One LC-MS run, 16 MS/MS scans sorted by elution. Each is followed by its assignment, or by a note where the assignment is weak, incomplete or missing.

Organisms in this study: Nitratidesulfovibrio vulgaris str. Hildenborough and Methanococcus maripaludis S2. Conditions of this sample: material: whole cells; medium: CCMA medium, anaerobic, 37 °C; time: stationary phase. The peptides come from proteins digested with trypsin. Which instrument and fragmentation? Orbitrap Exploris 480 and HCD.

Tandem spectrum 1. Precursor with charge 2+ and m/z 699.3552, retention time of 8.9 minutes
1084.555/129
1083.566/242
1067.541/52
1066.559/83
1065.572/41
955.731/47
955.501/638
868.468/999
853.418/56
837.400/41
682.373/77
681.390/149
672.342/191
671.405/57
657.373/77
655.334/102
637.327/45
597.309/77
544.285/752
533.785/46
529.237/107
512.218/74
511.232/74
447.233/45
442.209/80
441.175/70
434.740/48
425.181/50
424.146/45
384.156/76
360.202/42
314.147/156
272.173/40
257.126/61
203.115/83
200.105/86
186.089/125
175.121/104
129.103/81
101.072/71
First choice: GGAQQSPVQPSGQR with an M+1 precursor 0.99
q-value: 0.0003
Labelled peaks:
y1 175.121
y3 360.202
y4 447.233
y5 544.285
y6 672.342
y8 868.468
y8(2+) 434.740
y9 955.501
y10 1083.566
b3 186.089
b4 314.147
b5 442.209
b6 529.237
b9 853.418
y11-18(2+) 597.309
b5-17 425.181
b6-18 511.232
b6-17 512.218
AQ internal 200.105
QQ internal 257.126
imm. Q 101.072

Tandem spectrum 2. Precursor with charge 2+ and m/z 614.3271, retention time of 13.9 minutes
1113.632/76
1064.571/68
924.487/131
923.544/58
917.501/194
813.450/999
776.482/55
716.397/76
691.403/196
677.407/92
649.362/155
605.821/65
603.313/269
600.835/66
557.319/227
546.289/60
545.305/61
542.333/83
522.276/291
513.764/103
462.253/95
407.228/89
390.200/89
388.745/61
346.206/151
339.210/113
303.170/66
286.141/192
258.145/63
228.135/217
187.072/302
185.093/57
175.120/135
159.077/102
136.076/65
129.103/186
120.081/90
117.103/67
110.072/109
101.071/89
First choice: GEVQPIGGVNEK with an M+1 precursor 0.99
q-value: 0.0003
Labelled peaks:
y3 390.200
y5 546.289
y6 603.313
y7 716.397
y8 813.450
y8(2+) 407.228
b2 187.072
b3 286.141
y1-18 129.103
y9-17 924.487
y9-18(2+) 462.253
a2 159.077
a3 258.145
VQ internal 228.135
imm. Q 101.071

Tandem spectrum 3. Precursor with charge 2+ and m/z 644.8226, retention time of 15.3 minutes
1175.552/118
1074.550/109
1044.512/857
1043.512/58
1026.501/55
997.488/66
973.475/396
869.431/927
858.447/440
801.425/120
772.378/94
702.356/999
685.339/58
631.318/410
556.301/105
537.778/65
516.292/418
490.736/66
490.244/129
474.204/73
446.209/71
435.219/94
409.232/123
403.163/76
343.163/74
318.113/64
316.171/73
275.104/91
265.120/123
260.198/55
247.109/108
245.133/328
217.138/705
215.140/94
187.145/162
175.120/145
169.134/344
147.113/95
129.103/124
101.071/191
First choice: IMADGVAN(+0.98)GQGVR 0.99
Mass error: +5.0 ppm
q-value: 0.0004
Labelled peaks:
y1 175.120
y5 516.292
y6 631.318
y7 702.356
y8 801.425
y9 858.447
y10 973.475
y11 1044.512
y12 1175.552
b2 245.133
b3 316.171
y11-18 1026.501
a2 217.138
MAD internal 318.113
ADGV internal 343.163
imm. Q 101.071

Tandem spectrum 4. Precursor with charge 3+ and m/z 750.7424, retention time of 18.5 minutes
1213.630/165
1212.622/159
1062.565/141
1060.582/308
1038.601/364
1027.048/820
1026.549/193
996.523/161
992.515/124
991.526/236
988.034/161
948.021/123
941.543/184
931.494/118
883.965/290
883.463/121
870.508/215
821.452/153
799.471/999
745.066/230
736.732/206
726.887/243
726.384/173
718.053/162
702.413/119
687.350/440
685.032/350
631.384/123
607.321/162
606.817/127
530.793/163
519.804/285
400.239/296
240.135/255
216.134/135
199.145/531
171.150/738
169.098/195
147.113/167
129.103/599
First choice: VVASKFDTVDKPAAPAAATQLK + a sodium ion in place of a proton (+21.982 Da) (site open) 0.40 or other 0.60
Labelled peaks:
y1 147.113
y6 631.384
y7 702.413
y8 799.471
y8(2+) 400.239
y9 870.508
y10 941.543
y11 1038.601
y11(2+) 519.804
y17(2+) 883.463
y20(2+) 1026.549
b2 199.145
b11 1212.622
b11(2+) 606.817
b14(2+) 726.384
y1-18 129.103
a2 171.150
precursor-17(3+) 745.066
PA internal 169.098
SK internal 216.134
PAA internal 240.135
b11(2+)+i 607.321
b14(2+)+i 726.887
b11+i 1213.630

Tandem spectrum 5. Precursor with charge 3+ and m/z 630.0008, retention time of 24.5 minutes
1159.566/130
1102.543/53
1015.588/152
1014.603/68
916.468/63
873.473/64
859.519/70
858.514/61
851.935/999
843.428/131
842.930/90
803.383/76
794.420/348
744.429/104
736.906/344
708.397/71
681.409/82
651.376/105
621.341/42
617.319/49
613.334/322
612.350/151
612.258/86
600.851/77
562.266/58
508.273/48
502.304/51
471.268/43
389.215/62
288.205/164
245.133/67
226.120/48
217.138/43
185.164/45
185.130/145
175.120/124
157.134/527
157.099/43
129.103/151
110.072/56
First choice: ALDDGNTSYLRPLPGAAR with an M+1 precursor 0.99
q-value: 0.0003
Labelled peaks:
y1 175.120
y5 471.268
y7 681.409
y11(2+) 600.851
y12(2+) 651.376
y13(2+) 708.397
y14(2+) 736.906
y15(2+) 794.420
y16(2+) 851.935
b2 185.130
y16-18(2+) 842.930
y16-17(2+) 843.428
a2 157.134
PGA internal 226.120

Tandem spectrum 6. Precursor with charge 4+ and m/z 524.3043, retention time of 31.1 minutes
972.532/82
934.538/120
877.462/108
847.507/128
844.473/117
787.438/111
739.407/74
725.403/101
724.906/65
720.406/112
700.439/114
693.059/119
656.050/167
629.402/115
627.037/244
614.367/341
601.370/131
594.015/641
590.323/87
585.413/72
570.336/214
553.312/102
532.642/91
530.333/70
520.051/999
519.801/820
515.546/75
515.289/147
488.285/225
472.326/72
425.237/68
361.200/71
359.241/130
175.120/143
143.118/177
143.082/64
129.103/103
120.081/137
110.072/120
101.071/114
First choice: QSVALRPDLK(+14.02)QGWLELAR 0.85 or other 0.15
Mass error: +6.5 ppm
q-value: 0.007
Labelled peaks:
y1 175.120
y3 359.241
y4 488.285
y5 601.370
y7 844.473
y8 972.532
y10(2+) 614.367
y12(2+) 720.406
y13(3+) 532.642
y14(3+) 570.336
y15(3+) 594.015
y16(3+) 627.037
y17(3+) 656.050
b8-18(2+) 425.237
a1 101.071
precursor-18(4+) 519.801
precursor-17(4+) 520.051

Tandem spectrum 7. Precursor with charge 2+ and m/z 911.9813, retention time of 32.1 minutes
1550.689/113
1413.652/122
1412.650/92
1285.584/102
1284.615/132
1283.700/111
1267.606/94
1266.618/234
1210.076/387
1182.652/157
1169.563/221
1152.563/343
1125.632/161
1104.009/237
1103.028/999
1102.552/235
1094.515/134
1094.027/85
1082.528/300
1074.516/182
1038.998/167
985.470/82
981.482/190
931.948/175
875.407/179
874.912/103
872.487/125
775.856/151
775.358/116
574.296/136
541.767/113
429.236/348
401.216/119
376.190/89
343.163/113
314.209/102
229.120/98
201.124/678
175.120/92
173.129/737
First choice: VFEYTGPGVATLSVPER with an M+1 precursor 0.90
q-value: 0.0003
Labelled peaks:
y1 175.120
y3 401.216
y8 872.487
y11 1125.632
y12 1182.652
y13 1283.700
b3 376.190

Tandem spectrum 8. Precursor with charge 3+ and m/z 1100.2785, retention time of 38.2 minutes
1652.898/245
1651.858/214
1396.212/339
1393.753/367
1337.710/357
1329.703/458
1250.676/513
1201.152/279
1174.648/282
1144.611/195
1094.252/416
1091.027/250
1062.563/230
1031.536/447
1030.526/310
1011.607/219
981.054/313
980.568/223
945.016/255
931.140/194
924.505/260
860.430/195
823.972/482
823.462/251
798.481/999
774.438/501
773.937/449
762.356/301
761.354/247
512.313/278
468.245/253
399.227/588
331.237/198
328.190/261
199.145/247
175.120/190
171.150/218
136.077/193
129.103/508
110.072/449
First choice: VVEAIKN(+0.98)QAETLIHVSNIYYNVPQIELAK with an M+1 precursor 0.60 or VVEAIKNQAETLIHVSN(+0.98)IYYNVPQIELAK with an M+1 precursor 0.20 or VVEAIKNQ(+0.98)AETLIHVSNIYYNVPQIELAK with an M+1 precursor 0.10
Labelled peaks (top candidate):
y3 331.237
y7 798.481
y9 1011.607
y10 1174.648
y11 1337.710
y23(2+) 1329.703
y24(2+) 1393.753
b2 199.145
b3 328.190
b4 399.227
b5 512.313
b14(2+) 774.438
b15(2+) 823.972
b17(2+) 924.505
b18(2+) 981.054
b22(2+) 1250.676
y1-18 129.103
a2 171.150
precursor-17(3+) 1094.252
imm. H 110.072
imm. Y 136.077

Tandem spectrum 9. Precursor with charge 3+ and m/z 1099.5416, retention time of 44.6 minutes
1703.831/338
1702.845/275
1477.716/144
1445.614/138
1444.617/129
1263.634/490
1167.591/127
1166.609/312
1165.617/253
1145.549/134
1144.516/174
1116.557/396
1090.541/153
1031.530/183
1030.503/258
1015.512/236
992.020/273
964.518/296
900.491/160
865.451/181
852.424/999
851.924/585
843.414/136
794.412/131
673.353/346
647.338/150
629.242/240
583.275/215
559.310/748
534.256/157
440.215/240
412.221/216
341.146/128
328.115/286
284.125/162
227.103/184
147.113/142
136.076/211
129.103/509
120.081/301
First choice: LYEQLFAVSDPDDVPEGGVFTDNLNPDSLK with an M+2 precursor 0.90
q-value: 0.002
Labelled peaks:
y1 147.113
y5 559.310
y6 673.353
y8 900.491
y9 1015.512
y10 1116.557
y16 1702.845
y16(2+) 851.924
b4 534.256
b5 647.338
b6 794.412
b7 865.451
b8 964.518
b11 1263.634
y1-18 129.103
y16-17(2+) 843.414
PE internal 227.103
PEG internal 284.125
DPD internal 328.115
PEGG internal 341.146
LNPD internal 440.215
imm. F 120.081
imm. Y 136.076
y16(2+)+i 852.424

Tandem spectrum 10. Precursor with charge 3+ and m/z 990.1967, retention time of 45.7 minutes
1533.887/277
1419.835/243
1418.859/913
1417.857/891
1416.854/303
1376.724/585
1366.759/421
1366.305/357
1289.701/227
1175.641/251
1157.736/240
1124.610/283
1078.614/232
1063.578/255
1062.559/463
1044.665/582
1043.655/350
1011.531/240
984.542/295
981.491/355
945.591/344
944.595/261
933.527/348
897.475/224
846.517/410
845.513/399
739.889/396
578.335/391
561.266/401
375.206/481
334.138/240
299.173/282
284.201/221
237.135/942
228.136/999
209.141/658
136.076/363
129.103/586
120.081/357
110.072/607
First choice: HVIEFKPLNPSESISNLENQIFNGLK with an M+1 precursor 0.90
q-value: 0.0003
Labelled peaks:
y5 578.335
y8 933.527
y9 1062.559
y11 1289.701
y12 1376.724
b2 237.135
b9 1078.614
b10 1175.641
b13(2+) 739.889
y1-18 129.103
a2 209.141
IFN internal 375.206
imm. H 110.072
imm. F 120.081

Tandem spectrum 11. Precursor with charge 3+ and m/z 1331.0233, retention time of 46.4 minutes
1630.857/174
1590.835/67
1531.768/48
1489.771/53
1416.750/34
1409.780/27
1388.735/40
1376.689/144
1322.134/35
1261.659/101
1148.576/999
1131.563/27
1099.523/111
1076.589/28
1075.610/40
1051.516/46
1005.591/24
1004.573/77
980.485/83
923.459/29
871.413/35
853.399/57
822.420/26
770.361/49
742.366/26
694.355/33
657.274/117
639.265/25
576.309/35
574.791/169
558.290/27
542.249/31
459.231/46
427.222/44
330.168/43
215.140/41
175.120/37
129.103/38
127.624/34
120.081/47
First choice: EISFVQASLGDRIDVPTLDDDITLDIPAGTQSGEVFR with an M+1 precursor 0.90
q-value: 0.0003
Labelled peaks:
y1 175.120
y6 694.355
y7 822.420
y8 923.459
y9 980.485
y10 1051.516
y11 1148.576
y11(2+) 574.791
y12 1261.659
y13 1376.689
y14 1489.771
y15 1590.835
b3 330.168
b5 576.309
b13 1416.750
b14 1531.768
b15 1630.857
y11-17 1131.563
b4-18 459.231
b5-18 558.290
a2 215.140
PTLD internal 427.222
PTLDD internal 542.249
PTLDDD internal 657.274
imm. F 120.081

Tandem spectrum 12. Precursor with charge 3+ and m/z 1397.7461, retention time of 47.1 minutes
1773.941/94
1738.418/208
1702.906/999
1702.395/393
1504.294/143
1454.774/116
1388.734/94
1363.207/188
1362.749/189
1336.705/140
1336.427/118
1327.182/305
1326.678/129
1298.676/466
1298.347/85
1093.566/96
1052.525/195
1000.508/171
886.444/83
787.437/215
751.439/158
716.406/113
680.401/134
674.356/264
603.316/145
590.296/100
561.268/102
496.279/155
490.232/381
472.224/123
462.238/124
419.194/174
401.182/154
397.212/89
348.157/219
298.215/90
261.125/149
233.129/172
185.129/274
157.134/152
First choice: ALLPYSAAPADIVIAAPSGILWPGKYDITATPLHDADWAK with an M+2 precursor 0.60 or other 0.40
Labelled peaks:
y5 590.296
y9 1052.525
y24(2+) 1326.678
b2 185.129
b3 298.215
b7 716.406
b8 787.437
y26-18(2+) 1388.734
a2 157.134
y24(2+)+i 1327.182

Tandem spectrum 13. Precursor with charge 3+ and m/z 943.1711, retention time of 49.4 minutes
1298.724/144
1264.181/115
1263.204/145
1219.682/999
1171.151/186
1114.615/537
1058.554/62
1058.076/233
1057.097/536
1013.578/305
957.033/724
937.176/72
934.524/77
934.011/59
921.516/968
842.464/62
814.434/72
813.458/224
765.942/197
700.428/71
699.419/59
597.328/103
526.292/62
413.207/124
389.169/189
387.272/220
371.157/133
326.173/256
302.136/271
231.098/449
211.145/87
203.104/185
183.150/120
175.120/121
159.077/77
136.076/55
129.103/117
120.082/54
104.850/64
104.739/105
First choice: TEASPLDSLAPVDLALEERGFIDIVR with an M+1 precursor 0.90
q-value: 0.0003
Labelled peaks:
y1 175.120
y3 387.272
y13(2+) 765.942
y16(2+) 921.516
y17(2+) 957.033
y18(2+) 1013.578
y19(2+) 1057.097
y20(2+) 1114.615
y21(2+) 1171.151
y22(2+) 1219.682
y23(2+) 1263.204
y23(3+) 842.464
y24(2+) 1298.724
b2 231.098
b3 302.136
b4 389.169
b4-18 371.157
a2 203.104
precursor-17(3+) 937.176
AS internal 159.077
PL-28 internal 183.150
PL internal 211.145
PLD internal 326.173
SPLD internal 413.207
PLDSL internal 526.292
PLDSLA internal 597.328
imm. F 120.082

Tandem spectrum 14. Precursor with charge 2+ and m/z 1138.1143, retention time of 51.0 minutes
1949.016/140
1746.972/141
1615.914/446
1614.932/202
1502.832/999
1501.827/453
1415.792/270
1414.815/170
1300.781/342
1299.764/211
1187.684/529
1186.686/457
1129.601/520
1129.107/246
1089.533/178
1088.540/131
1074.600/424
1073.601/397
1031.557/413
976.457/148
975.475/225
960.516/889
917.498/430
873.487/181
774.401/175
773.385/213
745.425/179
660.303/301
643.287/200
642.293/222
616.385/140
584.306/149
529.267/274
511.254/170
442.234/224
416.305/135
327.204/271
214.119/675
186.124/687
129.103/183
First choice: NVLDSMISDILISQEAERLK with an M+1 precursor 0.99
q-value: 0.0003
Labelled peaks:
y3 416.305
y5 616.385
y6 745.425
y7 873.487
y8 960.516
y9 1073.601
y10 1186.686
y11 1299.764
y12 1414.815
y13 1501.827
y14 1614.932
b2 214.119
b3 327.204
b4 442.234
b5 529.267
b6 660.303
b7 773.385
b10 1088.540
y1-18 129.103
b5-18 511.254
b6-18 642.293
b6-17 643.287
a2 186.124
precursor-17(2+) 1129.107
y9+i 1074.600
precursor-17(2+)+i 1129.601
y10+i 1187.684
y13+i 1502.832

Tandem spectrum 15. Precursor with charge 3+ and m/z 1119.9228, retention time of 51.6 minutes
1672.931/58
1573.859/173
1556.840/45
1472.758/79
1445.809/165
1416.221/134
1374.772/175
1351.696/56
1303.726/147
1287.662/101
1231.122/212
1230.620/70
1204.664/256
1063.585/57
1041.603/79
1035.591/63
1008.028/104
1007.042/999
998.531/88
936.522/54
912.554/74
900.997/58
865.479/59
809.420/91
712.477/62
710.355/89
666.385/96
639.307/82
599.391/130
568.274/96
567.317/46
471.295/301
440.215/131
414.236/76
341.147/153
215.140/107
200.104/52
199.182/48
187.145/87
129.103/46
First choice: TLAQIEQLGLDIDMLAPDHGLIFRGYDDVK with an M+1 precursor 0.50 or TLAQIEQ(+0.98)LGLDIDMLAPDHGLIFRGYDDVK 0.10 or other 0.40
Labelled peaks (top candidate):
y5 639.307
y22(2+) 1230.620
b2 215.140
b4 414.236
y1-18 129.103
b9-18 936.522
a2 187.145
y22(2+)+i 1231.122

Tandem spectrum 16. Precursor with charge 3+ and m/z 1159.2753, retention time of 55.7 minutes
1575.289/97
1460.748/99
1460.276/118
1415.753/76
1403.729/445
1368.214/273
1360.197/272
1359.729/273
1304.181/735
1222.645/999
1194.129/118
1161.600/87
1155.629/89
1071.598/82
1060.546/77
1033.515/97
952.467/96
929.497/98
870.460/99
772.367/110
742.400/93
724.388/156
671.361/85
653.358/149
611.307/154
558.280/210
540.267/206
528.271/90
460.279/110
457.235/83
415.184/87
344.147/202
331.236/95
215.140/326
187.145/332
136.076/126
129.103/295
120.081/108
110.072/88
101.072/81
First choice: TIIDDLAQYGAPVM(+15.99)LFSGGEPLVRQDLVELAK with an M+1 precursor 0.60 or TIIDDLAQYGAPVM(+15.99)LFSGGEPLVRQ(+0.98)DLVELAK 0.20 or TIIDDLAQYGAP(+15.99)VMLFSGGEPLVRQDLVELAK with an M+1 precursor 0.05 or other 0.15
Labelled peaks (top candidate):
y3 331.236
y4 460.279
y17(2+) 929.497
b2 215.140
b5 558.280
b6 671.361
b7 742.400
b8 870.460
b9 1033.515
y1-18 129.103
b5-18 540.267
b6-18 653.358
b7-18 724.388
a2 187.145
IDD internal 344.147
DDLA internal 415.184
imm. Q 101.072
imm. F 120.081
imm. Y 136.076